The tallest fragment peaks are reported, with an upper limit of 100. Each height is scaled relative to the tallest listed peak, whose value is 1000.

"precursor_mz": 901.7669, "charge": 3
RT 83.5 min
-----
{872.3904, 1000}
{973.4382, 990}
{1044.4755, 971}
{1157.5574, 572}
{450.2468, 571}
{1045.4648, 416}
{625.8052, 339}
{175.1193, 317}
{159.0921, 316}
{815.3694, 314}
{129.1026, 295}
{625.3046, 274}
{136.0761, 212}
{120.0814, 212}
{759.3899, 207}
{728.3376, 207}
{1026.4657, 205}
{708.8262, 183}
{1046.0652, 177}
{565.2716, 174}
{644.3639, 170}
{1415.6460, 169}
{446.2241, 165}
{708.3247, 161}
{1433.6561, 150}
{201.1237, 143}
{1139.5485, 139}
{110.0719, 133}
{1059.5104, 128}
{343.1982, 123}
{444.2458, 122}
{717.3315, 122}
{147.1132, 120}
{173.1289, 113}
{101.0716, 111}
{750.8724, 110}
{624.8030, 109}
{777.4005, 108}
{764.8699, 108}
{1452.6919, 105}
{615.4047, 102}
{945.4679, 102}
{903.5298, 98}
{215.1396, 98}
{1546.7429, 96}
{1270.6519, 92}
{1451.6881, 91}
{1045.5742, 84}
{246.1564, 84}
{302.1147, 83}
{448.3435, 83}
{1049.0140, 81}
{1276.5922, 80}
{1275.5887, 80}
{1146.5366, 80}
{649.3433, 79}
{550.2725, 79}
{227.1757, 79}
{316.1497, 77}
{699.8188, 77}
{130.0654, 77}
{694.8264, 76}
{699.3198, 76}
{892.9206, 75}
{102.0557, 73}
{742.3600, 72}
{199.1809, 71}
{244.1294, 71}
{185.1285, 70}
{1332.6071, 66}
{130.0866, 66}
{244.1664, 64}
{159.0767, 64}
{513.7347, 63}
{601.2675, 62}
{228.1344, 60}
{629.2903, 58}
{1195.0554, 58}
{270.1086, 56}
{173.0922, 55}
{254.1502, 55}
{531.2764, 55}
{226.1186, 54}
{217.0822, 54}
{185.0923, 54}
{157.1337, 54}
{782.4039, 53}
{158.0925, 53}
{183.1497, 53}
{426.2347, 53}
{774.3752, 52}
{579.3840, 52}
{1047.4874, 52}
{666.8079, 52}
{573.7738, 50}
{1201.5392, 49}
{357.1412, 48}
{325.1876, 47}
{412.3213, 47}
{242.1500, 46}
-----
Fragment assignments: 102.0557 imm E, 120.0814 imm F, 136.0761 imm Y, 157.1337 internal-LA-CO, 158.0925 y1-NH3, 159.0767 internal-GT, 159.0921 imm W, 173.0922 internal-AT, 173.1289 internal-VT-CO, 175.1193 y1, 185.1285 internal-LA, 199.1809 internal-LL-CO, 201.1237 internal-VT, 215.1396 internal-TL, 217.0822 internal-SE, 226.1186 b2-H2O, 227.1757 internal-LL, 244.1294 b2, 246.1564 y2, 302.1147 internal-DW, 316.1497 internal-DVT, 325.1876 b3-H2O, 343.1982 b3, 426.2347 b4-H2O, 444.2458 b4, 450.2468 y4, 513.7347 y10-H2O²⁺, 531.2764 b5, 565.2716 y5, 573.7738 b10²⁺, 629.2903 b11-H2O²⁺, 644.3639 b6, 666.8079 b12²⁺, 708.3247 b13-H2O²⁺, 708.8262 b13-H2O²⁺ iso1, 717.3315 b13²⁺, 728.3376 y6, 742.3600 b7-NH3, 759.3899 b7, 764.8699 b14-H2O²⁺, 815.3694 y7, 872.3904 y8, 945.4679 b8, 973.4382 y9, 1026.4657 y10-H2O, 1044.4755 y10, 1059.5104 b9, 1139.5485 y11-H2O, 1146.5366 b10, 1157.5574 y11, 1270.6519 y12, 1275.5887 b11, 1276.5922 b11 iso1, 1332.6071 b12, 1415.6460 b13-H2O, 1433.6561 b13, 1546.7429 b14
Matches:
- KDVTSLDWNSEGTLLATGSYDGFAR: 0.99
Modified residues: none
Molecular formula: C118H179N31O42
Mass error: -1.3 ppm
Source protein: F-box-like/WD repeat-containing protein TBL1XR1 (TBL1XR1, Q9BZK7)
Position in protein: 226-250
Organism: Homo sapiens
Order taken from the database: K1-D2, G22-F23

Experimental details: The sample analysed here came from Homo sapiens. The sample: material: bladder tissue; method: LC-MS/MS, Q Exactive HF. Peptide fragmentation: HCD.